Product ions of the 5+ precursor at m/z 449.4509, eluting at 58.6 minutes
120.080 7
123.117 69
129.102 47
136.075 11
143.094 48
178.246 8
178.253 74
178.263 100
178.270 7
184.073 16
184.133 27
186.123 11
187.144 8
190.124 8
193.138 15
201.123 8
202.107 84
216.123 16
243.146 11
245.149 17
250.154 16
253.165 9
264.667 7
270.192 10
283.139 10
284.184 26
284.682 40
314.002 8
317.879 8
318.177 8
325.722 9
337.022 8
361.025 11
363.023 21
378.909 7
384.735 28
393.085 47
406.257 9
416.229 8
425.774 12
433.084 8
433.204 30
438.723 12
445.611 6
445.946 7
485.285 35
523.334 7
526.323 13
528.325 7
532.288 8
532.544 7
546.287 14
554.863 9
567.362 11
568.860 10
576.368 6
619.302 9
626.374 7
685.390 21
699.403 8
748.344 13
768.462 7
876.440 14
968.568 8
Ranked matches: {"VEKGTQGKIVDLVKELDRDT": "60%", "another sequence or form": "40%"}
Precursor neutral mass: 2242.218 Da
Interpreted peaks: 876.440 (y7) | 748.344 (y6) | 438.723 (y7(2+)) | 619.302 (y5) | 201.123 (a2)

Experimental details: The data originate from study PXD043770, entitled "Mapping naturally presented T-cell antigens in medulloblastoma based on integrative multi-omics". This sample is of Homo sapiens origin. Conditions of this sample: material: brain tumor tissue; clinical group: medulloblastoma; extract: HLA class II immunoprecipitation (Tü39 and L243). Was there a digestion step? No, the peptides were measured without protease treatment. Spectra from Orbitrap Fusion Lumos, fragmentation method HCD.